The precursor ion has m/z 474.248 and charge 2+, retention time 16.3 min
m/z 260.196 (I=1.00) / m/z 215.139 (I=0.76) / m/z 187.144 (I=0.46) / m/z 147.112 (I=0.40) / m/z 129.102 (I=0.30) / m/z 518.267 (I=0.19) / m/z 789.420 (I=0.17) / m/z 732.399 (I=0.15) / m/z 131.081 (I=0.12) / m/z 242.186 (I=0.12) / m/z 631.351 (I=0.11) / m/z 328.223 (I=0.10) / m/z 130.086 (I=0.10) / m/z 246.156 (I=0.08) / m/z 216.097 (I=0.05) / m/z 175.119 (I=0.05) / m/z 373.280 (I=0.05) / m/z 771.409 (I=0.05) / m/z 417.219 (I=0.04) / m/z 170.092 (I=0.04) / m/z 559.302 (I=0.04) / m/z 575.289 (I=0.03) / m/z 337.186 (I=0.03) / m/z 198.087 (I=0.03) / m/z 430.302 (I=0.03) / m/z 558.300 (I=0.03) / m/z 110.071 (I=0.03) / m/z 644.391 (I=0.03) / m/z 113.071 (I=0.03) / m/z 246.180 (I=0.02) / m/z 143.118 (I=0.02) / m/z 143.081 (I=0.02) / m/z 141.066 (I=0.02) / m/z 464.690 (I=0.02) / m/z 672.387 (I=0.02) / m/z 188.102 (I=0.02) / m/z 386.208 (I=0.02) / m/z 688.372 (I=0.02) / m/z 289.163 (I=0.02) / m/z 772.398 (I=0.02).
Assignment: [+57.0215]-TGTLTQNR
Confidence: 0.85
PTMs: carbamidomethylation on the N-terminus
Theoretical neutral mass: 946.4832 Da
Share of listed intensity explained: 21%
What each peak is: 131.081 a1, 175.119 y1, 188.102 a2, 198.087 b2-H2O, 216.097 b2, 289.163 y2, 386.208 y7-H2O++, 417.219 y3, 518.267 y4, 631.351 y5, 732.399 y6, 771.409 y7-H2O, 772.398 y7-NH3, 789.420 y7

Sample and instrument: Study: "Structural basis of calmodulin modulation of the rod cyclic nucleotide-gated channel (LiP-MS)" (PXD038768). The sample comes from Bos taurus. Sample conditions: material: rod outer segment membranes. The proteins had been digested by trypsin. MS instrument: Orbitrap Exploris 480 | fragmentation: HCD.